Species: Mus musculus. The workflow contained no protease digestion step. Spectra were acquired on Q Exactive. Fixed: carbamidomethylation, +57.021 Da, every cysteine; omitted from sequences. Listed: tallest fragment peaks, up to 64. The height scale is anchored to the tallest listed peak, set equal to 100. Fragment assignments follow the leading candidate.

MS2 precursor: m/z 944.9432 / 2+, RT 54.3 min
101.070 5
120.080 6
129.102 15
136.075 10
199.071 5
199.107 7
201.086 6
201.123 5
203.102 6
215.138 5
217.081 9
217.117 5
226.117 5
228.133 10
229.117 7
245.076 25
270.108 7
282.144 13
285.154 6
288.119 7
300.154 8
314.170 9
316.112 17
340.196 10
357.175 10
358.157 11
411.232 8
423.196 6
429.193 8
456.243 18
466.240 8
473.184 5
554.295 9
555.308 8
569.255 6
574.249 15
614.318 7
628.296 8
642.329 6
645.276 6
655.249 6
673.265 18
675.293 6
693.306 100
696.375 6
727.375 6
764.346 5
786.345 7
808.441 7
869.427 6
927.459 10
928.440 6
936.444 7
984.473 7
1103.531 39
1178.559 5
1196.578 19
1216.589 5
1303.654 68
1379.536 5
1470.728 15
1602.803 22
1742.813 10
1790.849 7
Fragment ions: y6 693.306, y7 +A 764.346, y10 +PNK 1103.531, b2 +DE 245.076, b3 +I 358.157, b4 +D 473.184, b6 +EA 673.265, b7 +L 786.345, b11 1196.578, y6-H2O 675.293, b6-H2O 655.249, b11-H2O 1178.559, a2 217.081, precursor-NH3(2+) 936.444, int EAL 314.170, int DEA 316.112, int PNK 340.196, int PNKA 411.232, int IDEA 429.193, int PPTYD 574.249, imm Y 136.075
Best match: DEIDEALPNKAPPTYDT (90%)
Monoisotopic mass: 1887.8738 Da
Mass error: -1.0 ppm
Share of listed intensity explained: 46%
Bonds covered: 7 of 16
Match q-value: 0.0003
Protein: Cytochrome P450 3A11 (Cyp3a11, Q64459)
Location: 334-350
Species: Mus musculus
Precursor neutral mass: 1887.872 Da
Residues the ladder does not order: D1-E2, E5-A6, P8-K10, P12-T17